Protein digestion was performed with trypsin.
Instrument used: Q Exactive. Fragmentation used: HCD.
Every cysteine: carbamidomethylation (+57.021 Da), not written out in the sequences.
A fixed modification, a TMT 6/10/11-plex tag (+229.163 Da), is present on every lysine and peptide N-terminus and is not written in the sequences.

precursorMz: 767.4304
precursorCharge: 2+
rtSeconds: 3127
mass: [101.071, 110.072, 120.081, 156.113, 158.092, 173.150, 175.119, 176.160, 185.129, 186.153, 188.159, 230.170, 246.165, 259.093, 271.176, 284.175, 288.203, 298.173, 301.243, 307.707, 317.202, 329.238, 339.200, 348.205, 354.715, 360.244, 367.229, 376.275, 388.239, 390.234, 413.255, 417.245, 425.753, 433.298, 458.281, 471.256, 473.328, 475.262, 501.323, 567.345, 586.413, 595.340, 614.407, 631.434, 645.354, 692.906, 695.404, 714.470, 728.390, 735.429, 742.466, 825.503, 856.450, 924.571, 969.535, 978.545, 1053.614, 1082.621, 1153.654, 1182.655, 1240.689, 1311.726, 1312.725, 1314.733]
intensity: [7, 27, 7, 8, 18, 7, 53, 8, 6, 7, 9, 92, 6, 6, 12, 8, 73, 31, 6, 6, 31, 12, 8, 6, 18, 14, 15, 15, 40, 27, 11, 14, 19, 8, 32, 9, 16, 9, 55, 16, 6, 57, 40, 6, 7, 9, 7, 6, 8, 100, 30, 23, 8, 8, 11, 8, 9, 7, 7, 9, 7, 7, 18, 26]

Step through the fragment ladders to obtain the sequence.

Precursor neutral mass is 1532.846 Da (m/z 767.4304, charge state 2+).

y ladder (C-terminus first), start = water + proton (19.018):
y1 175.119: +156.101 = R
y2 288.203: +113.084 = L/I
y3 417.245: +129.042 = E
y5 645.354: +228.109 = a gap that may be D + L/I, or E + V, or M + P (this step gives no order)
The gap from the last y ion to the whole peptide (MH+) is 888.50, which corresponds to an unassigned stretch

The b ions, taken from the N-terminus, build up from a proton (1.007):
b1 317.202: +316.195 = S with the terminal +229.16
b2 388.239: +71.037 = A
b3 501.323: +113.084 = L/I
b4 614.407: +113.084 = L/I
b5 742.466: +128.059 = Q

Across the two ladders, b 742.466 to the complement of y 645.354: 147.04 = M(+15.99)

From these steps alone: SALLQM[Oxidation][gap 228.109]ELR. I and L are not distinguished.

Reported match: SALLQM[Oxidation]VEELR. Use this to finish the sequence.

Gap 228.109 -> VE (228.111)
The peptide's calculated mass is 1532.844 Da.

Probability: 99%
Fragment assignments:
immonium Q: 101.071
y1-NH3: 158.092
y1: 175.119
intact tag: 230.170
y2-NH3: 271.176
y2: 288.203
b1: 317.202
a2: 360.244
b2: 388.239
y3: 417.245
a3: 473.328
b3: 501.323
a4: 586.413
b4: 614.407
y5: 645.354
a5: 714.470
y6-CH4SO: 728.390
parent-CH4SO²⁺: 735.429
b5: 742.466
b6-CH4SO: 825.503
y7-CH4SO: 856.450
b7-CH4SO: 924.571
y8-CH4SO: 969.535
b8-CH4SO: 1053.614
y9-CH4SO: 1082.621
y10-CH4SO: 1153.654
b9-CH4SO: 1182.655